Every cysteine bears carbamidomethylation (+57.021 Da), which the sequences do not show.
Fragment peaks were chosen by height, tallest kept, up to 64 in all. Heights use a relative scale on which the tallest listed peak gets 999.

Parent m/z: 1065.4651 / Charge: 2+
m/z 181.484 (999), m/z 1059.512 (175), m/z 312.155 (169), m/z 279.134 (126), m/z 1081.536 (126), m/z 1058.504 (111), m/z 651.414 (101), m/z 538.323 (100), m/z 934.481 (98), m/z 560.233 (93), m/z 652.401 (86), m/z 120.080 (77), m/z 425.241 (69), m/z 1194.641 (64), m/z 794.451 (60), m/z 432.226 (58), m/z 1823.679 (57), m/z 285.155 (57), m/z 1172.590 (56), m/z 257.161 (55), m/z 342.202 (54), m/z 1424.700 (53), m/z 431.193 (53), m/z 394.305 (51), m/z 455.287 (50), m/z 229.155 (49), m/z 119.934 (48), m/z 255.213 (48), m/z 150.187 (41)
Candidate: EGSGGGGGM(+15.99)DDIFSHIFGGGLF (prob. 60%)
Neutral mass: 2128.916 Da
Annotated peaks:
m/z 181.484 (999) ?, m/z 1059.512 (175) ?, m/z 312.155 (169) ?, m/z 279.134 (126) ?, m/z 1081.536 (126) y10+, m/z 1058.504 (111) ?, m/z 651.414 (101) ?, m/z 538.323 (100) ?, m/z 934.481 (98) y9+, m/z 560.233 (93) ?, m/z 652.401 (86) ?, m/z 120.080 (77) imm F, m/z 425.241 (69) ?, m/z 1194.641 (64) y11+, m/z 794.451 (60) ?, m/z 432.226 (58) ?, m/z 1823.679 (57) ?, m/z 285.155 (57) ?, m/z 1172.590 (56) ?, m/z 257.161 (55) ?, m/z 342.202 (54) ?, m/z 1424.700 (53) y13+, m/z 431.193 (53) ?, m/z 394.305 (51) ?, m/z 455.287 (50) ?, m/z 229.155 (49) ?, m/z 119.934 (48) ?, m/z 255.213 (48) ?, m/z 150.187 (41) ?

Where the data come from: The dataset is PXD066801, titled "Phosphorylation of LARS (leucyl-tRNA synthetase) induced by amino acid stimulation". Origin (species): Homo sapiens. Sample conditions: strain: HEK293T; material: cells; genotype: overexpression of FLAG-tagged LARS; extract: anti-FLAG affinity purification, in-gel digest of LARS band. Digested with trypsin. Analysis was carried out on Orbitrap Eclipse.